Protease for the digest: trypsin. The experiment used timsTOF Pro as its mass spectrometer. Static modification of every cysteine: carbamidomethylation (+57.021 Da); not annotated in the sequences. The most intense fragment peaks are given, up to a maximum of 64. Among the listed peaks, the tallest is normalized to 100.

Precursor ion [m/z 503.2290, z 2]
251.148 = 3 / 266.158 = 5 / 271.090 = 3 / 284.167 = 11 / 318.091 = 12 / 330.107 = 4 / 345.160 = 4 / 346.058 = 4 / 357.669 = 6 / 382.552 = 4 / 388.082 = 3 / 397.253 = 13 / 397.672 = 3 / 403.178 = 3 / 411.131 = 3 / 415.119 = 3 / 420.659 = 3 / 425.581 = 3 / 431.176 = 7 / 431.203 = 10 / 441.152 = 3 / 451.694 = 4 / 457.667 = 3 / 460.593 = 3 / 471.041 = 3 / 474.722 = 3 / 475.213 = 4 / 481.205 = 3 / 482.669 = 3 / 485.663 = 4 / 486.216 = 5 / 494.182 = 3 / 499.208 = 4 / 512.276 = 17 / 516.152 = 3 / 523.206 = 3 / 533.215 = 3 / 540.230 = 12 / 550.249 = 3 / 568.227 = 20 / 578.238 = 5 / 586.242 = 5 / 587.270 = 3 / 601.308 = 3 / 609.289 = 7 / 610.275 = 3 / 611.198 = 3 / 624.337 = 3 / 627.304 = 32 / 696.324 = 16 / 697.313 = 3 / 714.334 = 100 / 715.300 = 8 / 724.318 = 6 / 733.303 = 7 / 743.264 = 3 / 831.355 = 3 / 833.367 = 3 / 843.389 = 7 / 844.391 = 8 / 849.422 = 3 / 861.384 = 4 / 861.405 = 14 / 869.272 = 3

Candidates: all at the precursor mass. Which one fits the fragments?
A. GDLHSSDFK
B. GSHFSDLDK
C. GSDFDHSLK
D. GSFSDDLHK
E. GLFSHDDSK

Answer: D

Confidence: 0.99
Annotation: y(6) (714.33) | y(5) (627.30) | y(4) (512.28) | y(6)-H2O (696.32) | y(7) (861.41) | y(3) (397.25) | SDD internal (318.09) | y(2) (284.17) | y(7)++ (431.20) | y(5)-H2O (609.29) | y(7)-H2O (843.39) | y(6)++ (357.67) | y(2)-H2O (266.16) | y(8)++ (474.72) | b(5) (494.18) | y(5)-NH3 (610.28) | LH internal (251.15) | y(6)-NH3 (697.31)